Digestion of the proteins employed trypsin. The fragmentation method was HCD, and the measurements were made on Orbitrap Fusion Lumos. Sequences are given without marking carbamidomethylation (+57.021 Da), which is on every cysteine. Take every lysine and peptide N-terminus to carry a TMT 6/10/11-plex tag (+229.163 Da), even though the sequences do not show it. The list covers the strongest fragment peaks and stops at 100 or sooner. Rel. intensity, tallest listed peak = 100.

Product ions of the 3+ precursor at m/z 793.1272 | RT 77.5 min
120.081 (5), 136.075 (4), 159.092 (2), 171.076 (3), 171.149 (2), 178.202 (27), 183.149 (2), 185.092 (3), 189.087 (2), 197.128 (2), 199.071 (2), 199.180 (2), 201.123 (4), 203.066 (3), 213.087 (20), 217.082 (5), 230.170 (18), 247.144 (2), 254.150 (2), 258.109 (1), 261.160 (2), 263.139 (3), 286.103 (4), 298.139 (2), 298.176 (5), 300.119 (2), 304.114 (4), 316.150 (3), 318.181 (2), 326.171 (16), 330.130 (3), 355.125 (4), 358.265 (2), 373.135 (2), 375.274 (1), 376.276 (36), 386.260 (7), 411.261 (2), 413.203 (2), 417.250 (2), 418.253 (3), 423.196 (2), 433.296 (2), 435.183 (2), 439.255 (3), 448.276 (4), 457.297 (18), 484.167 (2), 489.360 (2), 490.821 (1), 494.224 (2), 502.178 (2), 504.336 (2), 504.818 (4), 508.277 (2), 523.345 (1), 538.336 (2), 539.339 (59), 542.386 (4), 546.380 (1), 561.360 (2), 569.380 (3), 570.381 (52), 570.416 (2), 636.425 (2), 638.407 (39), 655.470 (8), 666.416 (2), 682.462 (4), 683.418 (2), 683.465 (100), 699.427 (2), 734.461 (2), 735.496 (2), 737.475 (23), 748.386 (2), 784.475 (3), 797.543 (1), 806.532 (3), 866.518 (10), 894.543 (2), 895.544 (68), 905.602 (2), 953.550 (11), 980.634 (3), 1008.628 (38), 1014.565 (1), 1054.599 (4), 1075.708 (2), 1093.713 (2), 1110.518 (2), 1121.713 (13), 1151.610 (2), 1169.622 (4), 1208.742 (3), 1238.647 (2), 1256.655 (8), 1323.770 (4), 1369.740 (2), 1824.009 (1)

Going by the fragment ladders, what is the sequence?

The 3+ precursor at m/z 793.1272 corresponds to a neutral mass of 2376.360 Da.

y ladder, read from the C-terminal end, beginning with water plus a proton (19.018):
y1 376.276: +357.258 = K(+229.16)
y2 539.339: +163.063 = Y
y3 638.407: +99.068 = V
y4 737.475: +99.068 = V
y5 866.518: +129.043 = E
y6 953.550: +87.032 = S
y7 1054.599: +101.049 = T
y8 1169.622: +115.023 = D
y9 1256.655: +87.033 = S
y10 1369.740: +113.085 = L/I
Between the last y ion and the whole peptide (MH+): 1007.63 = a stretch of undetermined residues

Series: b; read from: N-terminus; start: a proton (1.007):
b 386.260: +385.253 = a gap, perhaps R, or G + V, after taking off the terminal +229.16
b 457.297: +71.037 = A
b 570.381: +113.084 = L/I
b 683.465: +113.084 = L/I
b 895.544: +212.079 = a gap, perhaps D + P
b 1008.628: +113.084 = L/I
b 1121.713: +113.085 = L/I
b 1208.742: +87.029 = S
b 1323.770: +115.028 = D

So far the sequence reads <385.253>ALL<212.079>LLSDTSEVVYK, with masses in place of the unread parts. Any L could be I.

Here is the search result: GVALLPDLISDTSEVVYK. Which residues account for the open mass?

385.253 Da is [+229.1629]-GV, whose residues add up to 385.253.
212.079 Da is PD, whose residues add up to 212.080.
Total: 2376.356 Da calculated, 2376.360 Da from the precursor.

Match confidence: 99%
Fragment assignments:
m/z 136.075: immonium Y
m/z 171.076: int(TS-H2O)
m/z 185.092: int(PD-CO)
m/z 189.087: int(TS)
m/z 199.071: int(DT-H2O)
m/z 201.123: int(IS)
m/z 203.066: int(SD)
m/z 213.087: int(PD)
m/z 217.082: int(DT)
m/z 230.170: tag ion
m/z 263.139: int(VY)
m/z 286.103: int(SDT-H2O)
m/z 298.139: int(ISD-H2O)
m/z 304.114: int(SDT)
m/z 316.150: int(ISD)
m/z 326.171: int(LPD)
m/z 358.265: a2
m/z 376.276: y1
m/z 386.260: b2
m/z 439.255: int(LLPD)
m/z 457.297: b3
m/z 539.339: y2
m/z 542.386: a4
m/z 570.381: b4
m/z 638.407: y3
m/z 655.470: a5
m/z 683.465: b5
m/z 737.475: y4
m/z 866.518: y5
m/z 895.544: b7
m/z 953.550: y6
m/z 980.634: a8
m/z 1008.628: b8
m/z 1054.599: y7
m/z 1093.713: a9
m/z 1121.713: b9
m/z 1151.610: y8-H2O
m/z 1169.622: y8
m/z 1208.742: b10
m/z 1238.647: y9-H2O
m/z 1256.655: y9
m/z 1323.770: b11
m/z 1369.740: y10